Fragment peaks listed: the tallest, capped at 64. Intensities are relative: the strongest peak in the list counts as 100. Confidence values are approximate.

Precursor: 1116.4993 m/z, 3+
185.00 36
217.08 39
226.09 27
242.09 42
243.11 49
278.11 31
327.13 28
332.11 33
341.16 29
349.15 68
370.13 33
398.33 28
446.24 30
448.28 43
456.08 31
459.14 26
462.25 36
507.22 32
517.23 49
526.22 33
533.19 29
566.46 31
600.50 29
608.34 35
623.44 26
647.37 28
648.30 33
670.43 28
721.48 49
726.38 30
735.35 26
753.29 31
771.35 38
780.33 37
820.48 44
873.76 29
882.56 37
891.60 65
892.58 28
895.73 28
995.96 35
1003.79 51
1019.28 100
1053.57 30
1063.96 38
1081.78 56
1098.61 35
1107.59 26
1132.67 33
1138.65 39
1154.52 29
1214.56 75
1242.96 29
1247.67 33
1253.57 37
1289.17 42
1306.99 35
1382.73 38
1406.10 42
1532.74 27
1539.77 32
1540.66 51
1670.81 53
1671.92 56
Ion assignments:
y(1): 185.00
y(2): 242.09
y(3): 370.13
y(8)^2+: 446.24
y(4): 507.22
y(5): 608.34
y(6): 721.48
b(6): 771.35
y(7): 820.48
y(8): 891.60
y(8) M+1: 892.58
y(15)^2+: 895.73
y(27)^3+ or y(9): 1019.28
y(18)^2+: 1053.57
y(19)^2+: 1081.78
y(10): 1132.67
y(20)^2+: 1138.65
y(11): 1247.67
y(22)^2+: 1253.57
y(23)^2+: 1289.17
y(25)^2+: 1406.10
Leading candidate: YEPFSFADDIGSNNC[Carbamidomethyl]GYYDLQAVLTHQGR[Label:13C(6)15N(4)], 99%
Molecular formula: C141[13C]6H209N35[15N]4O49S; Theoretical neutral mass: 3346.4865 Da; Bond coverage: 17 of 28; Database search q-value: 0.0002; Protein match: Ubiquitin carboxyl-terminal hydrolase 14 (USP14, P54578); Location: 401-429; Organism: Homo sapiens

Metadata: The material is from Homo sapiens. The sample: strain: HEK293 Flp-In T-REx; material: whole cell lysate; medium: SILAC DMEM high glucose with 10% dialyzed FBS; time: 72 h after siRNA transfection; silac mix: TRABD siRNA versus non-targeting siRNA. The peptides come from proteins digested with trypsin. The mass spectrometer used was Orbitrap Ascend, with HCD as the fragmentation method. Fragments were measured at unit resolution, so match them within 0.5 m/z.